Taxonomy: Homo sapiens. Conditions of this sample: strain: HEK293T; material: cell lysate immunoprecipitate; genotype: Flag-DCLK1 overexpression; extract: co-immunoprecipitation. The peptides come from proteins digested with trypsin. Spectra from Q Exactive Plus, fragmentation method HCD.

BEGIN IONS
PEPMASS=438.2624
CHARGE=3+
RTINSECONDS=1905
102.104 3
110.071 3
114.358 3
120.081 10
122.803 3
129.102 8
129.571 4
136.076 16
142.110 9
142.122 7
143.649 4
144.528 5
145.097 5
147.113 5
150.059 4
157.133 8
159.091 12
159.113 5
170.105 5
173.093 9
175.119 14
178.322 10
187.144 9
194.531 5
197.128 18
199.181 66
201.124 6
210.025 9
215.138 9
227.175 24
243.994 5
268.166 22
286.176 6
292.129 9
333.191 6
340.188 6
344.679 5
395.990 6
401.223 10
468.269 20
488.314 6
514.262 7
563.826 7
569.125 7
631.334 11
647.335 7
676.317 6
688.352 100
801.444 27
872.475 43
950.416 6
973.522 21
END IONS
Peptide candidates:
1) LLLTAIGYGHVR, 0.99
Modifications: none | Chemical formula: C61H101N17O15 | Calculated mass: 1311.7663 Da | Precursor mass error: -0.7 ppm | Backbone bonds with an ion: 8 of 11 | Neutral mass: 1311.765 Da | Order not shown by the fragments: G9-V11
Peak labels: [(175.119, "y1"), (468.269, "y4"), (631.334, "y5"), (688.352, "y6"), (344.679, "y6 2+"), (801.444, "y7"), (401.223, "y7 2+"), (872.475, "y8"), (973.522, "y9"), (227.175, "b2"), (199.181, "a2"), (145.097, "int TA-CO"), (173.093, "int TA"), (187.144, "int LT-CO"), (197.128, "int LT-H2O"), (215.138, "int LT"), (268.166, "int LTA-H2O"), (286.176, "int LTA"), (110.071, "imm. H"), (136.076, "imm. Y")]